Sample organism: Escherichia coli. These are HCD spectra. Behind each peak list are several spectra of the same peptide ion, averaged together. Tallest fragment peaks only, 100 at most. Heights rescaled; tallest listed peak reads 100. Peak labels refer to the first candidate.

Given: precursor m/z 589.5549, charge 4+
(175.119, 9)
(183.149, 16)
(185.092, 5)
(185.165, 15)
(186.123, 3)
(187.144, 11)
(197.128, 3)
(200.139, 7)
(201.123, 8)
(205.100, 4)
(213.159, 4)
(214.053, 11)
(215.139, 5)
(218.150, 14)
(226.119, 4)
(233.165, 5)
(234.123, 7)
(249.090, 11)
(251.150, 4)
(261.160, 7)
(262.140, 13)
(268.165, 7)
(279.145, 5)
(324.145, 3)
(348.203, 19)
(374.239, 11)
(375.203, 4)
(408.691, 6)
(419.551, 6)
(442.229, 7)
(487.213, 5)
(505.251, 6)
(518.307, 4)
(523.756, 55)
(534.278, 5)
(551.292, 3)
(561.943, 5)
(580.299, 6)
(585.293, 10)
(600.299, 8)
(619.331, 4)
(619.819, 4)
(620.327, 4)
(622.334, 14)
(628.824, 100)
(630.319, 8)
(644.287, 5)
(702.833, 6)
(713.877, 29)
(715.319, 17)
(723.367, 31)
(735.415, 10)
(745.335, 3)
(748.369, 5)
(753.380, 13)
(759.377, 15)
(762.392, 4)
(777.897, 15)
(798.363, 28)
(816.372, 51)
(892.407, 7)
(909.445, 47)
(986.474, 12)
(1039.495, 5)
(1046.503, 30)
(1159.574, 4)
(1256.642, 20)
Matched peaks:
int GK 186.123
int TI-CO 187.144
int TI-H2O 197.128
y2-H2O 200.139
y2-NH3 201.123
int TI 215.139
y2 218.150
int IH 251.150
int GIP 268.165
int HW 324.145
int PIH 348.203
y4 374.239
b8²⁺ 408.691
y11³⁺ 419.551
b5 487.213
y9²⁺ 523.756
int PIHW 534.278
y10²⁺ 580.299
prec-NH3⁴⁺ 585.293
b6 600.299
y11-H2O²⁺ 619.819
y11-H2O²⁺ isotope 620.327
y11²⁺ 628.824
y13²⁺ 713.877
b7 715.319
y7 723.367
b8-H2O 798.363
b8 816.372
y8 909.445
b10 986.474
y9 1046.503
y11 1256.642
Hits:
1) AN[+0.9840]GKDIDTIGIPIHWGYEGVAK (99%)
Modified residues: deamidation on N2; Elemental formula: C107H163N27O33; Theoretical neutral mass: 2354.1907 Da; Intensity explained: 68%; From protein: Formate dehydrogenase-O major subunit (fdoG, P32176); Residues: 963-984; Order not shown by the fragments: A1-D5, G16-E18, G19-V20, A21-K22